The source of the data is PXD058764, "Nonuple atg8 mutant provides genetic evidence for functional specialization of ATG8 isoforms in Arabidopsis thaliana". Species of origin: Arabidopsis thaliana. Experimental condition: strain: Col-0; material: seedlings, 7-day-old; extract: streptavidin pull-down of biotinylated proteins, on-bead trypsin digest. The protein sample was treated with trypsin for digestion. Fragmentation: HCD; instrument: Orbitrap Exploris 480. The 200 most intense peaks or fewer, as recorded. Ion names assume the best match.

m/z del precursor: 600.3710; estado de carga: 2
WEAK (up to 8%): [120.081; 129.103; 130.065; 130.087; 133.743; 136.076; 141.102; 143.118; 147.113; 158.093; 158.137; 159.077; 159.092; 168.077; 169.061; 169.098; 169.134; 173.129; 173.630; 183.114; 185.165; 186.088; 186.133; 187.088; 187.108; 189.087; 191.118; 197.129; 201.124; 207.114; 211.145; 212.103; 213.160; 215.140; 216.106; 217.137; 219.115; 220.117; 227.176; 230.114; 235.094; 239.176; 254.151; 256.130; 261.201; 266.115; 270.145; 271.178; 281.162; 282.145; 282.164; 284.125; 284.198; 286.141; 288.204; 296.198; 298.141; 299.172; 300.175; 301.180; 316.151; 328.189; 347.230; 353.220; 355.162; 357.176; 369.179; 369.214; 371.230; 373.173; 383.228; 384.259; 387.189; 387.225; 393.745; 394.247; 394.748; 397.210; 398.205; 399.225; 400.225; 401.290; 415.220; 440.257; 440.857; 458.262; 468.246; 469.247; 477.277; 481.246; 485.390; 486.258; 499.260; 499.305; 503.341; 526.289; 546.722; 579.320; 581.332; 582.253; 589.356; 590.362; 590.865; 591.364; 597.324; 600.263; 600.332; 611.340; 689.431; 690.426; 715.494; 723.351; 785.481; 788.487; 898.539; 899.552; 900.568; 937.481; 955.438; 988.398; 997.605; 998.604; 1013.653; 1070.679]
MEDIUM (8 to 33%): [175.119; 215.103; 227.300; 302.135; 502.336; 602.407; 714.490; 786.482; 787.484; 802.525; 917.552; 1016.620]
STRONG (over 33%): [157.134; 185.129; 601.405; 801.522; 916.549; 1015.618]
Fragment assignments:
a2+: 157.134
y1-NH3+: 158.093
a2+ isotope: 158.137
internal SI-CO: 173.129
y1+: 175.119
internal SI-H2O: 183.114
b2+: 185.129
internal IV-CO: 185.165
b2+ isotope: 186.133
internal VD-CO: 187.108
internal TI-H2O: 197.129
internal SI: 201.124
internal IV: 213.160
internal VD: 215.103
internal TI: 215.140
internal VD isotope: 216.106
internal II: 227.176
y2-NH3+: 271.178
internal VDS-H2O: 284.125
b3+: 284.198
y2+: 288.204
internal DSI-H2O: 298.141
internal VDS: 302.135
internal DSI: 316.151
internal IVD: 328.189
a4+: 371.230
y3-NH3+: 384.259
b4+: 399.225
b4+ isotope: 400.225
y3+: 401.290
internal IVDS: 415.220
a5+: 458.262
b5-H2O+: 468.246
b5-H2O+ isotope: 469.247
b5+: 486.258
y9-H2O++: 499.305
y4+: 502.336
y4+ isotope: 503.341
b6-H2O+: 581.332
y6+: 714.490
y6+ isotope: 715.494
y7+: 801.522
y7+ isotope: 802.525
y8-H2O+: 898.539
y8+: 916.549
y8+ isotope: 917.552
y9-H2O+: 997.605
y9-H2O+ isotope: 998.604
y9+: 1015.618
y9+ isotope: 1016.620
Suggested sequence: AIVDSIVTIIR
Confidence: 99%
Modified residues: none; Bond coverage: 8 of 10; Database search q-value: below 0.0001; Observed mass: 1198.727 Da; Order not shown by the fragments: A1-I2, I6-V7